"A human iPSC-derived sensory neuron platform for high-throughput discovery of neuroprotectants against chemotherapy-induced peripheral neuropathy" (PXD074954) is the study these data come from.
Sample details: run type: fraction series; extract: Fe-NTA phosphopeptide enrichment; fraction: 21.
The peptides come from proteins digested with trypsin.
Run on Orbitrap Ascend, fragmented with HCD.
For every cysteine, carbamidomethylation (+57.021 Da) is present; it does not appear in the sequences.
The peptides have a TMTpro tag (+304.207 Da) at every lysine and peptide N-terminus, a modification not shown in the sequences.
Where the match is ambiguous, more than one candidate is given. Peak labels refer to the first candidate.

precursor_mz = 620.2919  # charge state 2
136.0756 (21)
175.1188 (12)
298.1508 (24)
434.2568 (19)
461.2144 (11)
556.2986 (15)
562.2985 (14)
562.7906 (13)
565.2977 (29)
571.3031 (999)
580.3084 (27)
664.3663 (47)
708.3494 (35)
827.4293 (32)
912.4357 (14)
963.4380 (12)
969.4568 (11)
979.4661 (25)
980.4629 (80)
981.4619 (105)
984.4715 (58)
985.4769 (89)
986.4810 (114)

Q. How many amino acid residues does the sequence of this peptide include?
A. It has 7 residues.

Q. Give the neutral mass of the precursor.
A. 1238.569 Da, calculated as (m/z − 1.00728) × 2.

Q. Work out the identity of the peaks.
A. 175.1188 y1; 434.2568 b1; 565.2977 b2; 664.3663 b3; 827.4293 b4; 708.3494 y6-H3PO4; 571.3031 precursor-H3PO4(2+); 136.0756 Y immonium

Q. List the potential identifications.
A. EMVYAS(+79.97)R - near certain, 99%